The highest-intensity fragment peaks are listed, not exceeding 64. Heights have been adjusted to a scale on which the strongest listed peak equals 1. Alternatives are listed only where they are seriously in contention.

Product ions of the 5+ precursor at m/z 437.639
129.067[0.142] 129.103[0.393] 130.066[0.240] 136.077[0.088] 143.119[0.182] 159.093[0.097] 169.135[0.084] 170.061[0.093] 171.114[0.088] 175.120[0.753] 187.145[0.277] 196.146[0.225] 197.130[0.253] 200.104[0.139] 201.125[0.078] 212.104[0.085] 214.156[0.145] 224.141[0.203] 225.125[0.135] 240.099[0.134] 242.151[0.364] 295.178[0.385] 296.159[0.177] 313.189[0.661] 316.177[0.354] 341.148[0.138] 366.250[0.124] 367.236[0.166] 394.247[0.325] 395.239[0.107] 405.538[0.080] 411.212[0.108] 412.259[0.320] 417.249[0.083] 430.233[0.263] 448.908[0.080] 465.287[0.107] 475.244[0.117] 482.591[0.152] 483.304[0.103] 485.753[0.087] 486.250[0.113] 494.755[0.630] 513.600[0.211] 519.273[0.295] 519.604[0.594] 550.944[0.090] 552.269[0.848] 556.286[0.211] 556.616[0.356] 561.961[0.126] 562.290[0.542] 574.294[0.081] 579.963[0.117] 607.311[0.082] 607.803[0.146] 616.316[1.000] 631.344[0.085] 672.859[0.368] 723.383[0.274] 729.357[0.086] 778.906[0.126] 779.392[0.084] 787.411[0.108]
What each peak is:
ion	m/z
y(1) +R	175.120
y(3) +YH	475.244
y(4) +R	631.344
y(4)(2+)	316.177
y(6)(2+) +LD	430.233
y(7)(2+) +E	494.755
y(8)(2+) +N[Deamidated]	552.269
y(9)(2+) +K	616.316
y(9)(3+)	411.212
y(10)(2+) +L	672.859
y(10)(3+)	448.908
y(11)(2+) +T	723.383
y(11)(3+)	482.591
y(12)(2+) +Q	787.411
b(2) +QL	242.151
b(3) +A	313.189
b(4) +V	412.259
y(7)-H2O(2+)	485.753
y(9)-H2O(2+)	607.311
y(9)-NH3(2+)	607.803
y(12)-NH3(2+)	778.906
b(2)-H2O	224.141
b(2)-NH3	225.125
b(3)-H2O	295.178
b(3)-NH3	296.159
b(4)-H2O	394.247
b(5)-H2O	465.287
a(2)	214.156
int. AV-CO	143.119
int. AV	171.114
int. AQ	200.104
imm. Y	136.077
Assignment: QLAVAQQTLKN[Deamidated]ELDRYHR (very strong, 99%)
Modified residues: deamidation on N11 | Molecular formula: C94H154N30O30 | Monoisotopic mass: 2183.1447 Da | Intensity explained: 61% | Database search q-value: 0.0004 | Protein match: Filensin (BFSP1, Q12934) | Protein positions: 294-311

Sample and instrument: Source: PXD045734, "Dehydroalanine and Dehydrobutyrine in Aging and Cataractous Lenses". The biological material was derived from Homo sapiens. The digestion used trypsin. Fragmentation: HCD; instrument: Q Exactive.